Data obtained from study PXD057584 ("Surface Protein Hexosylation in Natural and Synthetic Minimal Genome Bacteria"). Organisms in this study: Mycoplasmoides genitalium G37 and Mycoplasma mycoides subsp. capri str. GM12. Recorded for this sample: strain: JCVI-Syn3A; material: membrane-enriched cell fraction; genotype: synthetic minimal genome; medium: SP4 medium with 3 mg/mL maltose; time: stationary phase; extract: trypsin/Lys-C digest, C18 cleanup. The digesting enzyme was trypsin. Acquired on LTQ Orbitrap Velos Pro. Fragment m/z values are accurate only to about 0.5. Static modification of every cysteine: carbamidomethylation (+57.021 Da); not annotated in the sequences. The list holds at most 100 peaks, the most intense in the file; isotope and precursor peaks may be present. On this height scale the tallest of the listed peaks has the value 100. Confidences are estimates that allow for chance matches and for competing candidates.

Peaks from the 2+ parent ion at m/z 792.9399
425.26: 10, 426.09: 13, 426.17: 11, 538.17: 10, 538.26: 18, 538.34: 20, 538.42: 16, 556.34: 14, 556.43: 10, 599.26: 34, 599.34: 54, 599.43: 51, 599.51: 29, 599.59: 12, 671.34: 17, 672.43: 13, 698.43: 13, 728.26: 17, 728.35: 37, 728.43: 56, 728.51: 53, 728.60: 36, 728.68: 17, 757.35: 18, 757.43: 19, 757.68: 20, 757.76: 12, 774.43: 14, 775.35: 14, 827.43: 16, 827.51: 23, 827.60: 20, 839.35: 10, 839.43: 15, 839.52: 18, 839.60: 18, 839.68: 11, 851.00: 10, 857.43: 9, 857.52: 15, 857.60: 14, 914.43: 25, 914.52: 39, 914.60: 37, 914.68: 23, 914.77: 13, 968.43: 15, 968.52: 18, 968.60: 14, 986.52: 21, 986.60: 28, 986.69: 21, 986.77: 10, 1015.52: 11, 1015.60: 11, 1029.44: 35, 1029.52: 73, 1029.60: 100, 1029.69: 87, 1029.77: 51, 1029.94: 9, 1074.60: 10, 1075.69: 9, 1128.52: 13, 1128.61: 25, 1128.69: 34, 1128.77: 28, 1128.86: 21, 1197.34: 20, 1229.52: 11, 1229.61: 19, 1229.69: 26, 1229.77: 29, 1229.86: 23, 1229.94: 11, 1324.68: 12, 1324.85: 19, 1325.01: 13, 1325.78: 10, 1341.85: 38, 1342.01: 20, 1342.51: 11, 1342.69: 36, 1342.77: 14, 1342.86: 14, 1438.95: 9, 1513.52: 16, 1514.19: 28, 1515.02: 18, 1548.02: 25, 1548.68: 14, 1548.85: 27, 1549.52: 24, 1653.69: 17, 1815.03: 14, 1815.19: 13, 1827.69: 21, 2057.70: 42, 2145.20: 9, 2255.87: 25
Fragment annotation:
* 538.34 = b5-H2O
* 556.34 = b5
* 599.34 = y5
* 671.34 = b6
* 728.43 = y6
* 827.51 = y7
* 839.52 = b8-H2O
* 857.52 = b8
* 914.52 = y8
* 968.52 = b9-H2O
* 986.60 = b9
* 1029.60 = y9
* 1128.69 = y10
* 1229.77 = y11
* 1324.85 = y12-H2O
* 1438.95 = b13
First choice: LELTVDSVEPQ[Deamidated]IIK, high
Modifications: deamidation on Q11
Chemical formula: C71H121N15O25
Calculated monoisotopic mass: 1583.8658 Da
Explained intensity: 22%
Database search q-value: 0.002
From protein: Pyruvate kinase (pyk, A0AAE2JT26)
Residues: 141-154
Observed mass: 1583.865 Da
Order taken from the database: L1-L3, P10-I13